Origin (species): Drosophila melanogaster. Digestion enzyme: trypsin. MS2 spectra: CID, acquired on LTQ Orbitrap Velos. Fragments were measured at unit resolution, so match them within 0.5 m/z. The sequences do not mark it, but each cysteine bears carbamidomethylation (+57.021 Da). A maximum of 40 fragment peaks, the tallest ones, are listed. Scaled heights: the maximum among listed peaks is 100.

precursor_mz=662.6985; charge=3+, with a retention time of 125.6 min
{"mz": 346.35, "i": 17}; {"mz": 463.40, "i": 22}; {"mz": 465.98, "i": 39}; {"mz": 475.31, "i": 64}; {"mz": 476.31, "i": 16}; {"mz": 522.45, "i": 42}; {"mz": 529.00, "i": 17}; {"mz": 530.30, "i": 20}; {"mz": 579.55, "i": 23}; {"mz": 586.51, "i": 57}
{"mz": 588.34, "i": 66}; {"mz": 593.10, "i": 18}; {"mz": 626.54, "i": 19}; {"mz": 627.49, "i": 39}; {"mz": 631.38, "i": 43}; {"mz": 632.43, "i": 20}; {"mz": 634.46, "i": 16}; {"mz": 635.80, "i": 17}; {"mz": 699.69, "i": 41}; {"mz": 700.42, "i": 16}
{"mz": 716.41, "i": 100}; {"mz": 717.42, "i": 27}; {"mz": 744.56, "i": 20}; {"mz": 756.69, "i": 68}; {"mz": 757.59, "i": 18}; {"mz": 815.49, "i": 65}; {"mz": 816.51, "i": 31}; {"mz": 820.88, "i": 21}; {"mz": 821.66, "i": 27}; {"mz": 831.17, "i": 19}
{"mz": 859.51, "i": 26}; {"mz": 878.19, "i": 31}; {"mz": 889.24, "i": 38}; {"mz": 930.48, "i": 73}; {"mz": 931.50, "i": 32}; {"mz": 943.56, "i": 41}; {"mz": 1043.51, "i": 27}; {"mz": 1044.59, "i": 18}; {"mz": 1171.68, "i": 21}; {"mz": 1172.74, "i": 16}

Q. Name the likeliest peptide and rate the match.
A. RDFVLLDAIQVQLENGR
Match confidence: 0.99

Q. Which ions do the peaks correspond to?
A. y6 (716.41) | b8 (930.48) | b13²⁺ (756.69) | y5 (588.34) | y7 (815.49) | y4 (475.31) | b10²⁺ (586.51) | b5 (631.38) | b9²⁺ (522.45) | b12²⁺ (699.69) | y8 (943.56) | b8²⁺ (465.98) | b8 13C (931.50) | b15²⁺ (878.19) | y7 13C (816.51) | b9 (1043.51) | y6 13C (717.42) | b7 (859.51) | y8-H2O²⁺ (463.40) | b10 (1171.68) | b14²⁺ (820.88) | b6 (744.56) | b5 13C (632.43) | b9 13C (1044.59) | y3 (346.35) | b11²⁺ (635.80) | y9²⁺ (529.00) | b10 13C (1172.74) | y4 13C (476.31)

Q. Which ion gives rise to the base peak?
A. That peak, m/z 716.41, is y6: the last 6 residues (QLENGR), charge 1+.

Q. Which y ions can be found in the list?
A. y3, y4, y5, y6, y7, y8 and y9.

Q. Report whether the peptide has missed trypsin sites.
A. The count is 1, after R1.